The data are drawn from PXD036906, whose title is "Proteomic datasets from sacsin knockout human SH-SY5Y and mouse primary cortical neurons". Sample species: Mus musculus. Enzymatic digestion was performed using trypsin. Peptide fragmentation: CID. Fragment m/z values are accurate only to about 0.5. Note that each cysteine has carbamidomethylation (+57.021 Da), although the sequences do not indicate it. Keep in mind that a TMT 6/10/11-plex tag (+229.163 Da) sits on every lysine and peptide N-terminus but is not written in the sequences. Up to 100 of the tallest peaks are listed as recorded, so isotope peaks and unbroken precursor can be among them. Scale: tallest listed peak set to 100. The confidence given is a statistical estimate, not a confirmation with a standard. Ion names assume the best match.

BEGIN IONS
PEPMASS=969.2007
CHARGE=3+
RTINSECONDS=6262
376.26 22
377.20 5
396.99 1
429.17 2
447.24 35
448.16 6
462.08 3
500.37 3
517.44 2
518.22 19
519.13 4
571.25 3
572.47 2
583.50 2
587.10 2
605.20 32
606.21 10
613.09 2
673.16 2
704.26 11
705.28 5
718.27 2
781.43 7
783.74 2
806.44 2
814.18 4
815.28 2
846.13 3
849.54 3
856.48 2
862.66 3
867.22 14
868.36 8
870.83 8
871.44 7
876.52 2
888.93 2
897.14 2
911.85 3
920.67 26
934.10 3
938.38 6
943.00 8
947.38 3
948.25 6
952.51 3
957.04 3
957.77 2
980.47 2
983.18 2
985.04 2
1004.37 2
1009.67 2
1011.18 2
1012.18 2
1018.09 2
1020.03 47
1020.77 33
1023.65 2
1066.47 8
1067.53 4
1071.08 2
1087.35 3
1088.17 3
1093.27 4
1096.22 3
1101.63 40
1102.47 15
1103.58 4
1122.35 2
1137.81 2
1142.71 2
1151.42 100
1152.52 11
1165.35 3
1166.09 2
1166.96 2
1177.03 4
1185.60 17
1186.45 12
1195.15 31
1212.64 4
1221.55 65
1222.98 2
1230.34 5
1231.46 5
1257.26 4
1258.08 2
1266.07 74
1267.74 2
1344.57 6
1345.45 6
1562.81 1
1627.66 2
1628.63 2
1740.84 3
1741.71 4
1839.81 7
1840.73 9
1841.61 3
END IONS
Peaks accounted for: 376.26 [y1 +K]; 447.24 [y2 +A]; 518.22 [y3 +A]; 605.20 [y4 +S]; 704.26 [y5 +V]; 867.22 [y6 +Y]; 938.38 [y7 +A]; 1066.47 [y8 +Q]; 781.43 [y12²⁺]; 571.25 [b3 +ELV]; 718.27 [b4 +F]; 947.38 [b6 +QT]; 1004.37 [b7 +G]; 1344.57 [b10 +PEN]; 1627.66 [b12 +PW]; 1740.84 [b13 +L]; 870.83 [b13²⁺]; 1839.81 [b14 +V]; 920.67 [b14²⁺]; 1020.03 [b16²⁺ +QA]; 1151.42 [b18²⁺ +YV]; 1266.07 [b21²⁺ +SAA]; 429.17 [y2-H2O]; 1185.60 [b19-H2O²⁺]; 943.00 [y15-NH3²⁺ or y15-H2O²⁺]; 1101.63 [b17²⁺ or b8]; 377.20 [y1+i]; 448.16 [y2+i]; 519.13 [y3+i]; 606.21 [y4+i]; 705.28 [y5+i]; 868.36 [y6+i]; 1067.53 [y8+i]; 1345.45 [b10+i]; 1628.63 [b12+i]; 1741.71 [b13+i]
Peptide: ELVFQTGPENPWLVQAYVSAAK - 99%
Modifications: only the fixed ones | Elemental formula: C130[13C]8H211N29[15N]2O37 | Monoisotopic mass: 2904.5791 Da | Matched intensity: 63% | Bonds covered: 15 of 21 | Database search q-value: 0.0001 | Protein: Endoplasmic reticulum metallopeptidase 1 (Ermp1, Q3UVK0) | Position in protein: 280-301 | Species: Mus musculus | Measured neutral mass: 2904.580 Da | Residues whose order the peaks leave open: E1-V3, Q5-T6, P8-N10, P11-W12